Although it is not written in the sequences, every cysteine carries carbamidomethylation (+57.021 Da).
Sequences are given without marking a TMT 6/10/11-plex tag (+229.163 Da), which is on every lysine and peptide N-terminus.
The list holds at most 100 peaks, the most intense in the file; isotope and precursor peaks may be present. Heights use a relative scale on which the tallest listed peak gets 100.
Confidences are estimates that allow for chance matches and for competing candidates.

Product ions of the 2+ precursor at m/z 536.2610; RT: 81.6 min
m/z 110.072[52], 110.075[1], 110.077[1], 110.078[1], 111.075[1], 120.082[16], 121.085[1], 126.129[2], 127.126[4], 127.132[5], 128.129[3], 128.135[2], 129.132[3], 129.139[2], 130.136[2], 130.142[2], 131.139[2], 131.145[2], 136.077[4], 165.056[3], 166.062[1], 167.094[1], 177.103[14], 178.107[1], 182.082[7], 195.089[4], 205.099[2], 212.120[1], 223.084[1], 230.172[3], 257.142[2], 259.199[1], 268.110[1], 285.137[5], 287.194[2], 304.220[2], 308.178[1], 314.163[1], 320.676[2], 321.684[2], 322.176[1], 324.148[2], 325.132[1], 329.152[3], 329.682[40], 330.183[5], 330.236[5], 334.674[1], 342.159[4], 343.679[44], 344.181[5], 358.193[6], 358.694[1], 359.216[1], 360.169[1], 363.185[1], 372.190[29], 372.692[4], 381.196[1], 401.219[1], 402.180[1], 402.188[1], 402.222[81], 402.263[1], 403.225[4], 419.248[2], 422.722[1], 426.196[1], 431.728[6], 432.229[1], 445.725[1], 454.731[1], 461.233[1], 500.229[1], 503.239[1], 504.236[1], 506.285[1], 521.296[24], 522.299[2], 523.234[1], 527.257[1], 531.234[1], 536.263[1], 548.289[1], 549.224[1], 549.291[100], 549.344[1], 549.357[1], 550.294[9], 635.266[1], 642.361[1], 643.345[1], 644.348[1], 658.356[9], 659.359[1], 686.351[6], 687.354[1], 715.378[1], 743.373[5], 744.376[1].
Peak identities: 110.072 Imm-H, 120.082 Imm-F, 121.085 Imm-F iso1, 126.129 reporter, 127.126 reporter, 127.132 reporter, 128.129 reporter, 128.135 reporter, 129.132 reporter, 129.139 reporter, 130.136 reporter, 130.142 reporter, 131.139 reporter, 131.145 reporter, 136.077 Imm-Y, 167.094 internal HG-28, 177.103 internal GF-28, 178.107 internal GF-28 iso1, 182.082 y1, 195.089 internal HG, 205.099 internal GF, 230.172 intact tag, 257.142 internal FH-28, 259.199 a1, 285.137 internal FH, 287.194 b1, 329.152 y2, 334.674 b4-18^2+, 342.159 internal FHG, 343.679 b4^2+, 344.181 b4^2+ iso1, 363.185 b5-18^2+, 372.190 b5^2+, 372.692 b5^2+ iso1, 402.222 b2, 403.225 b2 iso1, 445.725 b6^2+, 521.296 a3, 522.299 a3 iso1, 523.234 y4, 527.257 prec-18^2+, 536.263 prec^2+, 549.291 b3, 550.294 b3 iso1, 658.356 a4, 659.359 a4 iso1, 686.351 b4, 687.354 b4 iso1, 715.378 a5, 743.373 b5, 744.376 b5 iso1
First choice: GDFHGFY
Match confidence: 98%
Runners-up: none found
Mass error: +4.7 ppm; Share of listed intensity explained: 83%; Bond coverage: 6 of 6; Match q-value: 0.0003; From protein: Transcriptional regulator, MarR family (Dhaf_0324, B8G0X2); Protein positions: 177-183; Taxon: Desulfitobacterium hafniense; Peptide ends: one end was not made by the enzyme

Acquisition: Sample organism: Desulfitobacterium hafniense DCB-2. Sample details: strain: DCB-2; material: cells; extract: OFF-Gel peptide fraction; fraction: 04. The digesting enzyme was trypsin. Mass spectrometer Orbitrap Fusion Lumos, fragmentation HCD.